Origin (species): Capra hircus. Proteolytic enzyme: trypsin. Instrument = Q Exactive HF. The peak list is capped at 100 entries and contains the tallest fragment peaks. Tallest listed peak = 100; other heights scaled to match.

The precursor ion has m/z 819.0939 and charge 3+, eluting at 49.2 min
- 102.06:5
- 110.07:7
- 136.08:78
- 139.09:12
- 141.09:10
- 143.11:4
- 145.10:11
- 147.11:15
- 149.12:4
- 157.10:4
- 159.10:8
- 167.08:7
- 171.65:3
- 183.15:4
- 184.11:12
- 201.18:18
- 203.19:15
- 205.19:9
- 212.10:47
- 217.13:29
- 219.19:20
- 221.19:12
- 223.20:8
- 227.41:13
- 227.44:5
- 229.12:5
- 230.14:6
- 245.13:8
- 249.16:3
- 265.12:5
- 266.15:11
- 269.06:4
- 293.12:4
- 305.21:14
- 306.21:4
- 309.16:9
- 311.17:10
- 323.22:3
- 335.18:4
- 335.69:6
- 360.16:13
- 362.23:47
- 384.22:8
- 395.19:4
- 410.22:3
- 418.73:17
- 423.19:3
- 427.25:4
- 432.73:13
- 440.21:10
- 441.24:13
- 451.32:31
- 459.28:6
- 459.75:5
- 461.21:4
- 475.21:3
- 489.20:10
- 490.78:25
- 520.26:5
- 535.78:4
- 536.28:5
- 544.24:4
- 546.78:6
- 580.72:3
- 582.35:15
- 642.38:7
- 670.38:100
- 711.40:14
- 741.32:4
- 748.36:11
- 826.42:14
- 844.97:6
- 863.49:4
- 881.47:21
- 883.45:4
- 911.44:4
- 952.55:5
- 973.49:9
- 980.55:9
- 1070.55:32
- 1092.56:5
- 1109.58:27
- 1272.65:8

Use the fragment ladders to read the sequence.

A precursor at m/z 819.0939 with charge 3+ means a neutral mass of 2454.260 Da.

For the y series, read from the C-terminus and start from water plus a proton (19.018):
y1 451.32: +432.30 = K(+304.21)
y2 582.35: +131.03 = M
y3 711.40: +129.05 = E
y4 826.42: +115.02 = D
y5 973.49: +147.07 = F
y6 1070.55: +97.06 = P
From: last y ion; to: whole peptide (MH+); difference: 1384.72 = an unread stretch

b series, read from the N-terminus, beginning at a proton (1.007):
b1 362.23: +361.22 = G with the terminal +304.21
b2 459.28: +97.05 = P
b4 670.38: +211.10 = possibly N + P (order not shown)
b6 881.47: +211.09 = possibly N + P (order not shown)
b7 980.55: +99.08 = V
b8 1109.58: +129.03 = E
b9 1272.65: +163.07 = Y

Across the two ladders, b 1272.65 to the complement of y 1070.55: 113.07 = L/I

What the steps support is [iTRAQ8plex]-GP(211.10 Da)(211.09 Da)VEYLPFDEMK[iTRAQ8plex]; they leave the rest open. Read L as L or I.

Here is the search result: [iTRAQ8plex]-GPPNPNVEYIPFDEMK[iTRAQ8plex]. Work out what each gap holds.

Gap 211.10 -> PN (211.096)
Gap 211.09 -> PN (211.096)
The peptide's calculated mass is 2454.271 Da.

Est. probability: 0.99
Annotated peaks:
102.06 → immonium E
136.08 → immonium Y
184.11 → int(PN-CO)
212.10 → int(PN)
217.13 → int(PF-CO)
229.12 → int(VE)
245.13 → int(PF)
305.21 → intact tag
309.16 → int(PPN)
311.17 → int(PNV)
360.16 → int(PFD)
362.23 → b1
440.21 → int(PNVE)
451.32 → y1
459.28 → b2
489.20 → int(PFDE)
535.78 → y6++
582.35 → y2
642.38 → a4
670.38 → b4
711.40 → y3
826.42 → y4
881.47 → b6
973.49 → y5
980.55 → b7
1070.55 → y6
1092.56 → b8-NH3
1109.58 → b8
1272.65 → b9